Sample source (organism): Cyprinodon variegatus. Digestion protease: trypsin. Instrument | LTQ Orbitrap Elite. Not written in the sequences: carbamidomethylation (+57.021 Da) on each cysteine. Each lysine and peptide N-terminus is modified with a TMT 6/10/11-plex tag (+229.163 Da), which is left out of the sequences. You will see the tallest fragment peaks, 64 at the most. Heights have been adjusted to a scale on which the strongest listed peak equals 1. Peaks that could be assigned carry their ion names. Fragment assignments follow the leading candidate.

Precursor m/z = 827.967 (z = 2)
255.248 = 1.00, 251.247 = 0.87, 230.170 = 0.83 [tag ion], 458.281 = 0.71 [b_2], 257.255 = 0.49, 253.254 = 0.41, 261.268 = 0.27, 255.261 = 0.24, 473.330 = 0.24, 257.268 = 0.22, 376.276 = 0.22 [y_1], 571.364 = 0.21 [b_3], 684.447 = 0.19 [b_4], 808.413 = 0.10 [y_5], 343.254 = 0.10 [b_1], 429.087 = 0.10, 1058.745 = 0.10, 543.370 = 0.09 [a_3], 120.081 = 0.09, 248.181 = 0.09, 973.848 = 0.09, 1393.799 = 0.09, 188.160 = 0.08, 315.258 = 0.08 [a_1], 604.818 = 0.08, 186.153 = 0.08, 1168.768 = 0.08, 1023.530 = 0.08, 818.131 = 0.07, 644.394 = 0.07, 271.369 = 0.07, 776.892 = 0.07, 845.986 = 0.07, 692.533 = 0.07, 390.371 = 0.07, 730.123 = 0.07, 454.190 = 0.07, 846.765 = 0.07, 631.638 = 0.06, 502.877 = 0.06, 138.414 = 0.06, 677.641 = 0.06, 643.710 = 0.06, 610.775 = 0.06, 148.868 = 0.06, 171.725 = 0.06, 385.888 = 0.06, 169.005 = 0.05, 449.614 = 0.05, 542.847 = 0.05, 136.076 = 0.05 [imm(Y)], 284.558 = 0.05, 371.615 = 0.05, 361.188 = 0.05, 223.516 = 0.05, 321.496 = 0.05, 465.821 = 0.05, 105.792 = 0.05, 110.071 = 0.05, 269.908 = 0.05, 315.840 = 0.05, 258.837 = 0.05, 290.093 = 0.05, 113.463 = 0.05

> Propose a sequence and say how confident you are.
* IDILYCGSQK, probability 98%

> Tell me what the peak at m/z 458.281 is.
You are looking at b_2 at m/z 458.281, which corresponds to the first 2 residues (ID), charge 1+.